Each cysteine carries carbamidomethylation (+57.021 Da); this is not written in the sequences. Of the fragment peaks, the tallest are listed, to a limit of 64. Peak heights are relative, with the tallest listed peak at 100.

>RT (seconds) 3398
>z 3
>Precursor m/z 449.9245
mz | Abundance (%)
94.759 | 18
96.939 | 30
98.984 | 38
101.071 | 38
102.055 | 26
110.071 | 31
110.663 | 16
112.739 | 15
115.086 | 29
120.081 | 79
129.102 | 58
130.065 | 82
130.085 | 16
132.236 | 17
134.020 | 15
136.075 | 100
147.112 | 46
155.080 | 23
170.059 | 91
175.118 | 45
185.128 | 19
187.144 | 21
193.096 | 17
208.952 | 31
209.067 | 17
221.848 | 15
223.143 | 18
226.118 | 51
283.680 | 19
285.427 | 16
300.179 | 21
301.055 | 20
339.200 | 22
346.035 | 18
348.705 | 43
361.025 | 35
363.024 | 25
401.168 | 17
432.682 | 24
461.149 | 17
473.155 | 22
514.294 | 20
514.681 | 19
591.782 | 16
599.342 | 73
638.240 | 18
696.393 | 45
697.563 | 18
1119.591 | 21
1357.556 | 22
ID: LAEPQLPPEVVR
Estimated probability: 0.90
Formula: C61H102N16O18; Monoisotopic mass: 1346.7558 Da; Mass error: -3.1 ppm; Bonds covered: 4 of 11; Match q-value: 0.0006; Taxon: Nitrospira moscoviensis; Residues whose order the peaks leave open: L1-A2, E3-L6, P8-V11
Fragment annotation: 101.071 = immonium Q; 102.055 = immonium E; 175.118 = y1; 185.128 = b2; 300.179 = y5++; 348.705 = y6++; 599.342 = y5; 696.393 = y6

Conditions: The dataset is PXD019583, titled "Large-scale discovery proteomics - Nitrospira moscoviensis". Taxonomy: Nitrospira moscoviensis. Conditions of this sample: run type: fraction series; strain: M-1; genome: NZ_CP011801.1; material: cells; medium: NOB mineral salts medium with nitrite; setting: membrane bioreactor, steady state; extract: soluble protein fraction, high pH reversed-phase fractionated; fraction: high pH fraction 4. Digestion protease: trypsin. The mass spectrometer was Q Exactive.